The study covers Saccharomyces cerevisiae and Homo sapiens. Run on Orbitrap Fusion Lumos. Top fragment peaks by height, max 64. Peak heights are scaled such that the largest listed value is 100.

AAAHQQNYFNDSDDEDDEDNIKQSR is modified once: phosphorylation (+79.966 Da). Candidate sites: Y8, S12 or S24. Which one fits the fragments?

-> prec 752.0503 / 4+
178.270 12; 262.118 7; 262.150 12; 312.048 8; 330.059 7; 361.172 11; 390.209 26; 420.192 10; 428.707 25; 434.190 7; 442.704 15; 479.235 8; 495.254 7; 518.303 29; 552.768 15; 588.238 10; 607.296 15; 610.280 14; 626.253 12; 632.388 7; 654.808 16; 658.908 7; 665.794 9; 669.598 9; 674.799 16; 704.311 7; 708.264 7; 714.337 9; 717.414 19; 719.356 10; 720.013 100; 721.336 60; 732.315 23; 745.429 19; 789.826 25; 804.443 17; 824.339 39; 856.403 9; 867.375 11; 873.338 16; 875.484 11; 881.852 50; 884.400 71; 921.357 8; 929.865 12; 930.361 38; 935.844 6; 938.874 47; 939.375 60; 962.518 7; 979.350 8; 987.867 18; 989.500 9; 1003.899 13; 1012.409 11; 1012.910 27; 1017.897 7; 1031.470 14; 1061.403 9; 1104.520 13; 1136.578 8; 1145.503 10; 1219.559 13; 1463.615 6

S12 is the modified position, so the peptide reads AAAHQQNYFNDS(+79.97)DDEDDEDNIKQSR. Looking at y14²⁺ at 873.338, b8 at 884.400 and y16²⁺ at 987.867, the match is with S12, not with Y8. With the modification on S12 there is a fit to y3 at 390.209, y4 at 518.303 and y13²⁺ at 789.826; with it on S24 there is not.

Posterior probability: 99%
Assigned peaks:
y2: 262.150
y3: 390.209
y4: 518.303
y6: 745.429
y8: 989.500
y8²⁺: 495.254
y9: 1104.520
y9²⁺: 552.768
y10: 1219.559
y10²⁺: 610.280
y11²⁺: 674.799
y12: 1463.615
y12²⁺: 732.315
y13²⁺: 789.826
y14²⁺: 873.338
y16²⁺: 987.867
y16³⁺: 658.908
y17²⁺: 1061.403
b5: 479.235
b6: 607.296
b7: 721.336
b7²⁺: 361.172
b8: 884.400
b8²⁺: 442.704
b9: 1031.470
b10: 1145.503
y11-H2O²⁺: 665.794
y14-H3PO4²⁺: 824.339
y15-H3PO4²⁺: 881.852
y16-H3PO4²⁺: 938.874
y16-NH3²⁺: 979.350
y17-H3PO4²⁺: 1012.409
b7-NH3: 704.311
b8-NH3: 867.375
b8-NH3²⁺: 434.190
a8: 856.403
internal-FN: 262.118
y16-H3PO4²⁺ iso1: 939.375
y17-H3PO4²⁺ iso1: 1012.910